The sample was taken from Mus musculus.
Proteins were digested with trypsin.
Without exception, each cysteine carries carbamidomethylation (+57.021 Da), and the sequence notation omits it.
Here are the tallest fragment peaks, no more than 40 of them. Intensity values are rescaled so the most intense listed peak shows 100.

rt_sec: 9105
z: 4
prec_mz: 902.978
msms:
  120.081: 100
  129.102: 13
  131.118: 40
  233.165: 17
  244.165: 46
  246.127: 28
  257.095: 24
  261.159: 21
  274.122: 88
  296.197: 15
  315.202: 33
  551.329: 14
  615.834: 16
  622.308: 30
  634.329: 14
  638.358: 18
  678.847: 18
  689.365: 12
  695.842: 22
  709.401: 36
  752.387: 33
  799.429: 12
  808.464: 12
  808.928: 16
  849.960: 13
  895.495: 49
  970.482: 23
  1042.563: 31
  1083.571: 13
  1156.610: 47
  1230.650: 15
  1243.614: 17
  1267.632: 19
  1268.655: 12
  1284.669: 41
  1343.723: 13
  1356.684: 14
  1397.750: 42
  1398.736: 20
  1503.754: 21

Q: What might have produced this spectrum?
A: ICLGESIARNELFLFFTSILQNFSVASHVAPK [high, 99%]

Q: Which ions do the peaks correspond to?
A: 120.081 -> Imm-F | 129.102 -> y1-H2O | 233.165 -> int(LF-CO) | 244.165 -> y2 | 246.127 -> a2 | 261.159 -> int(LF) | 274.122 -> b2 | 315.202 -> y3 | 551.329 -> y5 | 622.308 -> b11^2 | 634.329 -> y12-NH3^2 | 638.358 -> y6 | 678.847 -> b12^2 | 709.401 -> y7 | 752.387 -> b13^2 | 799.429 -> y15^2 | 808.464 -> y8 | 808.928 -> b14^2 | 849.960 -> y16^2 | 895.495 -> y9 | 1042.563 -> y10 | 1156.610 -> y11 | 1243.614 -> b11 | 1267.632 -> y12-NH3 | 1284.669 -> y12 | 1356.684 -> b12 | 1397.750 -> y13 | 1503.754 -> b13